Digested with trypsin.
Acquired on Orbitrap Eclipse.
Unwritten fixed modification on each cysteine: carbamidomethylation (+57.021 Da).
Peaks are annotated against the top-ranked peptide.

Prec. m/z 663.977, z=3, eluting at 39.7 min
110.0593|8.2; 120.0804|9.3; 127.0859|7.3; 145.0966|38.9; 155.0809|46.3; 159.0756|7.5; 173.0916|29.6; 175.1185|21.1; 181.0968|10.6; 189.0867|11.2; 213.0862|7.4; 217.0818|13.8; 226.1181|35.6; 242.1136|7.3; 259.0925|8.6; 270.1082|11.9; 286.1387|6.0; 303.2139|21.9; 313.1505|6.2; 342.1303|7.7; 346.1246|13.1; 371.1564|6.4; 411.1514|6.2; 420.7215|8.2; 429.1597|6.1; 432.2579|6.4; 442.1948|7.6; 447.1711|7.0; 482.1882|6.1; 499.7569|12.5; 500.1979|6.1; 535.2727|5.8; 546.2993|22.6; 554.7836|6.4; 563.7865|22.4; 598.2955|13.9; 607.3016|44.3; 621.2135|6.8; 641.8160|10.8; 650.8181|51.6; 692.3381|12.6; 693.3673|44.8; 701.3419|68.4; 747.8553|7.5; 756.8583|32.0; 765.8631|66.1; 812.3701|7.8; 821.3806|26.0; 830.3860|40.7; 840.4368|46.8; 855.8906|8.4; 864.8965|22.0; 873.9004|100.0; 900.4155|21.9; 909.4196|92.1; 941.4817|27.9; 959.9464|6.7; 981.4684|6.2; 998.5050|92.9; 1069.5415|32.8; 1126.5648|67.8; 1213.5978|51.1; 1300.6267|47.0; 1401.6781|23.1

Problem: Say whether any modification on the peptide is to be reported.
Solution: None.

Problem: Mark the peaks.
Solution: 873.9004 [y16++], 998.5050 [y8], 909.4196 [y17++], 701.3419 [y13++], 1126.5648 [y10], 765.8631 [y14++], 650.8181 [y12++], 1213.5978 [y11], 1300.6267 [y12], 840.4368 [y6], 155.0809 [b2-H2O], 693.3673 [y5], 607.3016 [y11++], 830.3860 [y15++], 145.0966 [a2], 226.1181 [b3-H2O], 1069.5415 [y9], 756.8583 [y14-H2O++], 173.0916 [b2], 941.4817 [y7], 821.3806 [y15-H2O++], 1401.6781 [y13], 546.2993 [y4], 563.7865 [y10++], 864.8965 [y16-H2O++], 900.4155 [y17-H2O++], 303.2139 [y2], 175.1185 [y1], 598.2955 [y11-H2O++], 217.0818 [int. SE], 346.1246 [int. SEE], 692.3381 [y13-H2O++], 499.7569 [y8++], 189.0867 [int. TS], 641.8160 [y12-H2O++], 120.0804 [immonium F], 259.0925 [int. EE], 420.7215 [y6++], 442.1948 [b5-H2O], 159.0756 [int. AS], 447.1711 [int. SEET], 959.9464 [y18++], 432.2579 [y3], 554.7836 [y10-H2O++], 313.1505 [b4-H2O], 535.2727 [y9++]

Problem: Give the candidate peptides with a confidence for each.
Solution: ATASEETSSGAGTFFNEKR
Assignment confidence: confident, 99%